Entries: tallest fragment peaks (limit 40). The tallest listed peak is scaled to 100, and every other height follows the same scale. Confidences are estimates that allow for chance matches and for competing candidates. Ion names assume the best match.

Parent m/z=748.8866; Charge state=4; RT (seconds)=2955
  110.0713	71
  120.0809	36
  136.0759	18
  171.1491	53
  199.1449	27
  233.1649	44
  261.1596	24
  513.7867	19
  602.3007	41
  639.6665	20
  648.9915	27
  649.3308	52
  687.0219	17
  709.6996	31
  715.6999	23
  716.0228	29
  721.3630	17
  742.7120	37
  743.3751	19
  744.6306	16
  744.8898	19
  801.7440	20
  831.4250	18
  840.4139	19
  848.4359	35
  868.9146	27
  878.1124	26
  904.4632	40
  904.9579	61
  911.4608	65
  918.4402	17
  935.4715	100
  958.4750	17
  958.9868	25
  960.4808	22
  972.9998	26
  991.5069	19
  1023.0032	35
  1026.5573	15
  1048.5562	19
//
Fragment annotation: 110.0713 is imm. H | 120.0809 is imm. F | 233.1649 is a_2 | 261.1596 is b_2 | 602.3007 is y_6 | 648.9915 is b_16^3+ | 649.3308 is b_16^3+ isotope | 715.6999 is b_18^3+ | 744.6306 is parent-17^4+ | 801.7440 is y_21^3+ | 848.4359 is y_8 | 904.4632 is b_15^2+ | 904.9579 is b_15^2+ isotope | 911.4608 is y_24^3+ | 918.4402 is y_9-17 | 935.4715 is y_9 | 960.4808 is y_25^3+ | 972.9998 is b_16^2+ | 1048.5562 is y_10
Peptide matches:
1) IFTLDHTLRPHEEAFHISVFNAAGNR (prob. 0.90)
Chemical formula: C135H202N40O38; Theoretical neutral mass: 2991.5104 Da; Error: +2.3 ppm; Matched intensity: 59%; Precursor neutral mass: 2991.517 Da; Order not fixed by the main ion series: T3-D5, H6-F15, V19-F20, N21-R26

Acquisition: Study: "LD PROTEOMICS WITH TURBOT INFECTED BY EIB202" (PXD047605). This one is from Scophthalmus maximus. Experimental condition: material: liver lipid droplets; time: 48 hours post-injection; treatment: PBS injection (control). Protein digestion was performed with trypsin. Measured on Q Exactive HF (HCD).